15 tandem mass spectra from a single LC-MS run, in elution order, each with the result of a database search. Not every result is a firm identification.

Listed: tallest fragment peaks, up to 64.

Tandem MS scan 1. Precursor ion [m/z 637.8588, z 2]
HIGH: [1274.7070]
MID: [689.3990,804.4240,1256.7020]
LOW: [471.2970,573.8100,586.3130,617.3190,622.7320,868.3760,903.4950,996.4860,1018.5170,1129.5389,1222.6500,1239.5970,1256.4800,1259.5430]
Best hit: KKDVN(+0.98)GAISSVR, 0.90
Chemical formula: C53H95N17O19
Matched intensity: 85%
Backbone bonds with an ion: 5 of 11
Labelled peaks:
689.3990,y7
804.4240,y8
903.4950,y9
1018.5170,y10
573.8100,y11++
471.2970,b4
586.3130,b5
1274.7070,precursor

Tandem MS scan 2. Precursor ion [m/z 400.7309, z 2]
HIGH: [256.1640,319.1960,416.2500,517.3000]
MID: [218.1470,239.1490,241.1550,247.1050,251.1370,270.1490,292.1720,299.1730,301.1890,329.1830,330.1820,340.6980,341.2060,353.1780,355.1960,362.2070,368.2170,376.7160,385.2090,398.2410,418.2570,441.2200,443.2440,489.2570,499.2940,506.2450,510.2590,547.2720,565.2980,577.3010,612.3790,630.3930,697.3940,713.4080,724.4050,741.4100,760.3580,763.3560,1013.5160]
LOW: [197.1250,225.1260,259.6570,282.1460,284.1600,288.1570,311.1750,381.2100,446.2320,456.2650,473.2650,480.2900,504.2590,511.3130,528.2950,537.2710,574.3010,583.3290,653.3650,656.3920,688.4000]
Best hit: ST(-18.01)LTPTAK, 0.65 or S(-18.01)TLTPTAK, 0.20
Same sequence; the site is what is uncertain.
Protein match: Outer membrane protein OmpA (SAMN05444388_103241, A0A1M5KWV7)
Protein positions: 120-127
Labelled peaks (first sequence):
218.1470,y2
319.1960,y3
416.2500,y4
517.3000,y5
630.3930,y6
713.4080,y7
284.1600,b3
385.2090,b4
301.1890,y3-H2O
398.2410,y4-H2O
499.2940,y5-H2O
612.3790,y6-H2O
565.2980,b6-H2O
256.1640,a3

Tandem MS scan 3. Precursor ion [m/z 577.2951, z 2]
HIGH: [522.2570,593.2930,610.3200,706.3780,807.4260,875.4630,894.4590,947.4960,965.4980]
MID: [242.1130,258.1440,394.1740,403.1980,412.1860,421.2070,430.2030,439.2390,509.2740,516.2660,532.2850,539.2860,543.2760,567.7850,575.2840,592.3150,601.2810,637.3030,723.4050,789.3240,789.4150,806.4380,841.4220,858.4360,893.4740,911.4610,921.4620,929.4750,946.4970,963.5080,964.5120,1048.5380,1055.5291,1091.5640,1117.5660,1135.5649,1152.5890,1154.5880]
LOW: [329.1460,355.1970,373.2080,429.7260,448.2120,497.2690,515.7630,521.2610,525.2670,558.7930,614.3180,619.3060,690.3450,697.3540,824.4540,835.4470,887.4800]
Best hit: unidentified

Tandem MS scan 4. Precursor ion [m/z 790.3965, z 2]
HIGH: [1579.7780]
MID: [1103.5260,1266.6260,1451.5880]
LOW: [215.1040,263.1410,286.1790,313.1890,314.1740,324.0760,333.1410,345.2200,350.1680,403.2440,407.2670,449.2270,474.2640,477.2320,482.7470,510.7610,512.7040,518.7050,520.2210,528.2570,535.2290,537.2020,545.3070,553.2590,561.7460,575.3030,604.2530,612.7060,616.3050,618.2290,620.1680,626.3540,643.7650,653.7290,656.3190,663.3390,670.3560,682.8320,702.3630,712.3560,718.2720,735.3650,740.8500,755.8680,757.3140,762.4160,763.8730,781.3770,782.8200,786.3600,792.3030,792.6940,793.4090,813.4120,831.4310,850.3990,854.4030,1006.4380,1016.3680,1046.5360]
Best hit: VN(+0.98)VYGGGTTGQAEAVR, 0.98
Chemical formula: C66H106N20O25
Matched intensity: 63%
Backbone bonds with an ion: 10 of 15
Protein match: Small ribosomal subunit protein uS9 (rpsI, A0A1M6R974)
Protein positions: 63-78
Labelled peaks:
345.2200,y3
474.2640,y4
545.3070,y5
831.4310,y8
1046.5360,y11
1103.5260,y12
1266.6260,y13
740.8500,y15++
215.1040,b2
314.1740,b3
477.2320,b4
850.3990,b9
813.4120,y8-H2O
286.1790,a3
781.3770,precursor-H2O++
1579.7780,precursor

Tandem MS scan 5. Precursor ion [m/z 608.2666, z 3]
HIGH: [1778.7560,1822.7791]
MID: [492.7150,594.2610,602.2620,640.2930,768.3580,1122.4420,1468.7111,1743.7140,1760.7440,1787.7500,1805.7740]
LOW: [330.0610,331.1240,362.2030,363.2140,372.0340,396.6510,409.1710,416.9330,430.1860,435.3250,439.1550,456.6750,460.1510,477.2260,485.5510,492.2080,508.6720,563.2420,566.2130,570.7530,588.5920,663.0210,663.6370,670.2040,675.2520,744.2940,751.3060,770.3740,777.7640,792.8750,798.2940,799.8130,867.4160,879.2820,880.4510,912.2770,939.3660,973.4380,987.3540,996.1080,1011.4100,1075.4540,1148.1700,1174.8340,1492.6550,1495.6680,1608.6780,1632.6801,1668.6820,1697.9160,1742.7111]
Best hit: TNDPFDKNVQYDSAGK with an aluminium ion in place of three protons (+23.958 Da) (unlocalised), 0.40
Labelled peaks:
362.2030,y4
477.2260,y5
640.2930,y6
768.3580,y7
867.4160,y8
1492.6550,y13
331.1240,b3
602.2620,precursor-H2O+++
1822.7791,precursor

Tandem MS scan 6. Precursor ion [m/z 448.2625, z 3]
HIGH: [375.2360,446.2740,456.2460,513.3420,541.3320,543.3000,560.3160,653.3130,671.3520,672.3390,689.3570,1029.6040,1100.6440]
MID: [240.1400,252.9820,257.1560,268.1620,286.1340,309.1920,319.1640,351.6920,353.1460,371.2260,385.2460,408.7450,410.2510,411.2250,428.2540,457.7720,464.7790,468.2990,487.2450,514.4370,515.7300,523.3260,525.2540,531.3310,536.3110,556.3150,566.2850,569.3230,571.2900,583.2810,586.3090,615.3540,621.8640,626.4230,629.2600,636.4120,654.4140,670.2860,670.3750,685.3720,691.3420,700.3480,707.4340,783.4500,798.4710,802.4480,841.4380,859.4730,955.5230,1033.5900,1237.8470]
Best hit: LKELGIENATVR, 0.99
Chemical formula: C58H103N17O19
Matched intensity: 48%
Backbone bonds with an ion: 8 of 11
Protein match: Phosphoenolpyruvate carboxykinase (ATP) (pckA, A5FK68)
Protein positions: 13-24
Labelled peaks:
375.2360,y3
446.2740,y4
560.3160,y5
689.3570,y6
802.4480,y7
859.4730,y8
615.3540,y11++
371.2260,b3
541.3320,b5
654.4140,b6
783.4500,b7
257.1560,y2-NH3
428.2540,y4-H2O
671.3520,y6-H2O
672.3390,y6-NH3
841.4380,y8-H2O
955.5230,y9-NH3
523.3260,b5-H2O
636.4120,b6-H2O
513.3420,a5
626.4230,a6

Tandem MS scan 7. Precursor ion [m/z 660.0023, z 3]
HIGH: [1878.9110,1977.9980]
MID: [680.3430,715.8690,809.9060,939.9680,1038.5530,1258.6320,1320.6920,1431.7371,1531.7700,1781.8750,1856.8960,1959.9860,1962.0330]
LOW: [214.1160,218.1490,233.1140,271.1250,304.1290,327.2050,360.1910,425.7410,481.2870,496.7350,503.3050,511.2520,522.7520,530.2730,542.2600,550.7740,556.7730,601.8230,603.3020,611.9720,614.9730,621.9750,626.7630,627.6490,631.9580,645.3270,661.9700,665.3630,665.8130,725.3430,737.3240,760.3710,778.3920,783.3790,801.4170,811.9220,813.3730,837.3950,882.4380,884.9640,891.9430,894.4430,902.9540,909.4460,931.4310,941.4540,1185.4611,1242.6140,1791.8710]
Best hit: VPYSTATGYTSK(+57.02)YVNAAK, 0.90
Chemical formula: C89H136N22O29
Matched intensity: 49%
Backbone bonds with an ion: 11 of 17
Protein match: SusC-like TonB-dependent receptor (Fjoh_0403, A5FMY7)
Protein positions: 776-793
Labelled peaks:
218.1490,y2
665.3630,y6
425.7410,y7++
1038.5530,y9
1258.6320,y11
680.3430,y12++
715.8690,y13++
1531.7700,y14
809.9060,y15++
1781.8750,y16
1878.9110,y17
939.9680,y17++
360.1910,b3
882.4380,y16-H2O++
214.1160,int(VN)

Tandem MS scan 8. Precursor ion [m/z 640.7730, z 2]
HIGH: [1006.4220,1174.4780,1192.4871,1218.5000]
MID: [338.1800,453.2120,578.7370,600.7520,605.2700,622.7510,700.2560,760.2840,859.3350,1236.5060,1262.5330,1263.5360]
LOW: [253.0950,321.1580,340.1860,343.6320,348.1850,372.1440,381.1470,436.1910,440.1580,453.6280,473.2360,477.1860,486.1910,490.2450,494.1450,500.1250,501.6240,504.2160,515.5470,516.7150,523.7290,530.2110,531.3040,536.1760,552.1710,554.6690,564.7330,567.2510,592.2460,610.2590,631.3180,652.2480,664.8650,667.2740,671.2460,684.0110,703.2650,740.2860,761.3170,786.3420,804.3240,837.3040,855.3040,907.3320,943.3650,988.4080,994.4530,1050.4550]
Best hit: ETFVTPEDYR + an aluminium ion in place of three protons (+23.958 Da) (site open), 0.40
Labelled peaks:
338.1800,y2
453.2120,y3
703.2650,y5
804.3240,y6
1050.4550,y8
943.3650,b8
321.1580,y2-NH3
436.1910,y3-NH3
567.2510,y9-H2O++

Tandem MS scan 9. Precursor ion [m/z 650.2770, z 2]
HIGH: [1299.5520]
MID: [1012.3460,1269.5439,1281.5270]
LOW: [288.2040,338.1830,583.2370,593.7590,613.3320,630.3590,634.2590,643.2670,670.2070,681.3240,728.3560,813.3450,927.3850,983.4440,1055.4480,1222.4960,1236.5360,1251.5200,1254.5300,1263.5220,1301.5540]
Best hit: NSDISDNLDLR with a calcium ion in place of two protons (+37.947 Da); the site is not settled, 0.40
Labelled peaks:
288.2040,y2
630.3590,y5
983.4440,y8
670.2070,b6
1012.3460,b9
613.3320,y5-NH3
1299.5520,precursor

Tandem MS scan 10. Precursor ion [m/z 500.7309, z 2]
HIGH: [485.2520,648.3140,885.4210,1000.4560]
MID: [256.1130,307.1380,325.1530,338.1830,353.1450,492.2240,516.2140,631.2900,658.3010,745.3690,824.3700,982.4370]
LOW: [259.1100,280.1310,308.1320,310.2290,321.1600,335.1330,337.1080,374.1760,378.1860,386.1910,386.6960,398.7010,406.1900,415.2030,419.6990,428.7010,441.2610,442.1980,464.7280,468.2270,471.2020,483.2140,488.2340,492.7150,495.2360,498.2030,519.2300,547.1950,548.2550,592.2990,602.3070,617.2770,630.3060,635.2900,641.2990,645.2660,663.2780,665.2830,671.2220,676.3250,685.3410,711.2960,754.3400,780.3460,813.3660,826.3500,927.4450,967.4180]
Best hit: N(-17.03)GTPYFYR, 0.65
Labelled peaks:
338.1830,y2
485.2520,y3
648.3140,y4
745.3690,y5
353.1450,b4
516.2140,b5
663.2780,b6
826.3500,b7
321.1600,y2-NH3
468.2270,y3-NH3
630.3060,y4-H2O
631.2900,y4-NH3
415.2030,y6-NH3++
885.4210,y7-H2O
335.1330,b4-H2O
498.2030,b5-H2O
645.2660,b6-H2O
325.1530,a4
492.2240,precursor-NH3++
1000.4560,precursor

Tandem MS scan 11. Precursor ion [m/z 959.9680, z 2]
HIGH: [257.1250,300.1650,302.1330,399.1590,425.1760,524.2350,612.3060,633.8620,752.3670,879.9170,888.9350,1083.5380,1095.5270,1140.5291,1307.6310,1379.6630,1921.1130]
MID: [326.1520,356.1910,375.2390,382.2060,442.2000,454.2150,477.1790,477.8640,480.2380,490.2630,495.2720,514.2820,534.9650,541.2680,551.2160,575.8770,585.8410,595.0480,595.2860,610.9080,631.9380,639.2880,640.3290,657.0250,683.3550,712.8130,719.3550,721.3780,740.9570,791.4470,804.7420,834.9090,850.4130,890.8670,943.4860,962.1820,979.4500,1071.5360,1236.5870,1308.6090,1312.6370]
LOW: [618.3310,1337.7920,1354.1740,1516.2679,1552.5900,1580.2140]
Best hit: AANAGGVAASGLEMTQN(+0.98)SIR, 0.98
Chemical formula: C77H131N25O30S
Matched intensity: 32%
Backbone bonds with an ion: 12 of 19
Labelled peaks:
375.2390,y3
490.2630,y4
618.3310,y5
719.3550,y6
850.4130,y7
979.4500,y8
1236.5870,y11
1307.6310,y12
888.9350,y18++
257.1250,b3
442.2000,b6
541.2680,b7
612.3060,b8
683.3550,b9
879.9170,y18-H2O++
425.1760,b6-NH3
595.2860,b8-NH3
752.3670,b10-H2O

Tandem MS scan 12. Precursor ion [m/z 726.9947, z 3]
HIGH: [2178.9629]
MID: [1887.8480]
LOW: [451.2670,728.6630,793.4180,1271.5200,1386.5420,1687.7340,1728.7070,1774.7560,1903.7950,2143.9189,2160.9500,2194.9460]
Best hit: YQISNLDLNGDDQVDYLR with a potassium ion in place of a proton (+37.956 Da) (unlocalised), 0.40
Labelled peaks:
451.2670,y3
793.4180,y6
1687.7340,y14
1774.7560,y15
1887.8480,y16
1271.5200,b11
1386.5420,b12
1728.7070,b15
2178.9629,precursor

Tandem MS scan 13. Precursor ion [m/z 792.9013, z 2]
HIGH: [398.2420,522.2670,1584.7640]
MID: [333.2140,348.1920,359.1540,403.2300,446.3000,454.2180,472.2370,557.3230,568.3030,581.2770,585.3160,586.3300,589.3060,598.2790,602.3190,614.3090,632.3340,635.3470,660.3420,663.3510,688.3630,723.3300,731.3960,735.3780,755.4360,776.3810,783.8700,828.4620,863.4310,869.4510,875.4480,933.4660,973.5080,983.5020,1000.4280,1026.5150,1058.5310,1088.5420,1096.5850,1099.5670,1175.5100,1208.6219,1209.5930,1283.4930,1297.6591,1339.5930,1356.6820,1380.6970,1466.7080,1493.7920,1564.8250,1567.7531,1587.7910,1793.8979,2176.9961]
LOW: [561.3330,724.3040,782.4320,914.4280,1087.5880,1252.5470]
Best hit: SSISNLNSFLGNFGK, 0.85
Chemical formula: C70H109N19O23
Matched intensity: 13%
Backbone bonds with an ion: 7 of 14
Labelled peaks:
522.2670,y5
635.3470,y6
782.4320,y7
869.4510,y8
983.5020,y9
1096.5850,y10
1297.6591,y12
602.3190,b6

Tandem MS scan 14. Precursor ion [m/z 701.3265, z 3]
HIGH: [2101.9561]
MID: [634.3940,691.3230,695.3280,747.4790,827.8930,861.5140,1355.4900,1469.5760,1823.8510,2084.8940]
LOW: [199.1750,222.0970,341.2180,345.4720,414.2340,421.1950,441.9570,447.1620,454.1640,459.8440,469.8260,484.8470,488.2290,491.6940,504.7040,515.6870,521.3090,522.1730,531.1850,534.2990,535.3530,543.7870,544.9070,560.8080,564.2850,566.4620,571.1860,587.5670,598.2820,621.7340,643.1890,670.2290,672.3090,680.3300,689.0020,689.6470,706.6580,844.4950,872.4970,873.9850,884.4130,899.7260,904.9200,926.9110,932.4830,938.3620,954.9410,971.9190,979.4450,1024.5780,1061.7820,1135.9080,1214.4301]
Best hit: YNGNFSEQNYNLLLNFK with an aluminium ion in place of three protons (+23.958 Da); the site is not settled, 0.40
Labelled peaks:
521.3090,y4
634.3940,y5
747.4790,y6
861.5140,y7
1024.5780,y8
884.4130,y14++
1355.4900,b11
844.4950,y7-NH3
695.3280,precursor-H2O+++
2101.9561,precursor

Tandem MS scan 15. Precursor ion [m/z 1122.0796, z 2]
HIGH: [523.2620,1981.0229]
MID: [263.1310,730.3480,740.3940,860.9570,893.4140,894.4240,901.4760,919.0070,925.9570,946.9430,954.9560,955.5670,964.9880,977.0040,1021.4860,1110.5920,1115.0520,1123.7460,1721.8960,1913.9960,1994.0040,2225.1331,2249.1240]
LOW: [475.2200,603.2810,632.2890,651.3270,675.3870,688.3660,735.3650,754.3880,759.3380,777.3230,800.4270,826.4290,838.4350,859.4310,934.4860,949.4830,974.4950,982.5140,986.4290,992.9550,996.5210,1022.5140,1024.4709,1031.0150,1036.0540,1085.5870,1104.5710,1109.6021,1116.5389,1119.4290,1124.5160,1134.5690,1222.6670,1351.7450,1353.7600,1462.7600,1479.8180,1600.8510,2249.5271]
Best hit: VTEPAFHTLIIQGANQPYPF, 0.85
Chemical formula: C106H155N25O29
Matched intensity: 43%
Backbone bonds with an ion: 7 of 19
Protein match: DUF4369 domain-containing protein (SAMN05444388_107100, A0A1M5QN41)
Protein positions: 71-90
Labelled peaks:
523.2620,y4
893.4140,y8
1021.4860,y9
1134.5690,y10
1913.9960,y17
996.5210,b9
1109.6021,b10
1222.6670,b11
860.9570,b16++
1981.0229,b18
982.5140,b18-NH3++
1031.0150,b19-NH3++

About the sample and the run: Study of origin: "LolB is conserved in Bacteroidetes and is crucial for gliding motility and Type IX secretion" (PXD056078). Biological source: Flavobacterium johnsoniae. Protein cleavage by trypsin. Acquired on timsTOF Pro.